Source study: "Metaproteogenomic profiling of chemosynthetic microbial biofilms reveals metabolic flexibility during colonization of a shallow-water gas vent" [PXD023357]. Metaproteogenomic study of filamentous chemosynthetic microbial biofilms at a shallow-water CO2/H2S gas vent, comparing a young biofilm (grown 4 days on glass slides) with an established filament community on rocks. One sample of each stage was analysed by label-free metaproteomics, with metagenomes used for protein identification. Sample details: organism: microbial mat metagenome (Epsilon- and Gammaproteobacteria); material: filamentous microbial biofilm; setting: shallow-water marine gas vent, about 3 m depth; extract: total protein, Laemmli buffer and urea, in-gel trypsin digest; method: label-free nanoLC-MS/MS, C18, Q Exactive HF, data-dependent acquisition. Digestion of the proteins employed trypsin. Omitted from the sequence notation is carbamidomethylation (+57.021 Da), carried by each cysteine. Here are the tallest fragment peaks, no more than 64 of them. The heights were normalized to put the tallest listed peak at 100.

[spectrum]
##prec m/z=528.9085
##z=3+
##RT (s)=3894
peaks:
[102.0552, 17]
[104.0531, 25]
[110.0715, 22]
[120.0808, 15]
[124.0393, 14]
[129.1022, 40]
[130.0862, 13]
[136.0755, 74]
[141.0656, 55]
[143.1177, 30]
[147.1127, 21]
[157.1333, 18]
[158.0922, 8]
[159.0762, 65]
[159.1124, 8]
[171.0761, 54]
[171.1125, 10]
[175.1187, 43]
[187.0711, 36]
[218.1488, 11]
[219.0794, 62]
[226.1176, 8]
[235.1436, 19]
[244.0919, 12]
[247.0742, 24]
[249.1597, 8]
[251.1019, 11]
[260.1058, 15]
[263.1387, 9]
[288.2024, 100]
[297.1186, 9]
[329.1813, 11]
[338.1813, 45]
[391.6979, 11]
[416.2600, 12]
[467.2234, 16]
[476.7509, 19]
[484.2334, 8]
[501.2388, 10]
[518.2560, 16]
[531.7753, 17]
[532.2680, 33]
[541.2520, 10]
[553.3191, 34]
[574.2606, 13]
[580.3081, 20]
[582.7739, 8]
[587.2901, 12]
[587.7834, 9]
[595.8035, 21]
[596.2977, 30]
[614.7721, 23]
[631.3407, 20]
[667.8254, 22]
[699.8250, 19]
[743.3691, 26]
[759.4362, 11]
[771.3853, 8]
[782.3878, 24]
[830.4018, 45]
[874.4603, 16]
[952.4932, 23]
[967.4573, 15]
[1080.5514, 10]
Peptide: GEGIM(+15.99)NHSYLEYR 99%
Modifications: oxidation on M5; Elemental formula: C68H101N19O23S; Error: -0.1 ppm; Bonds covered: 11 of 12; Observed mass: 1583.704 Da; Stretches of unproven order: G1-E2
Fragment ions: 102.0552: immonium E, 104.0531: immonium M, 110.0715: immonium H, 136.0755: immonium Y, 158.0922: y1-NH3, 159.0762: a2, 175.1187: y1, 187.0711: b2, 244.0919: b3, 338.1813: y2, 467.2234: y3, 484.2334: y7(2+), 541.2520: y8(2+), 580.3081: y4, 582.7739: y9-CH4SO(2+), 614.7721: y9(2+), 667.8254: y11-CH4SO(2+), 699.8250: y11(2+), 743.3691: y5, 830.4018: y6, 967.4573: y7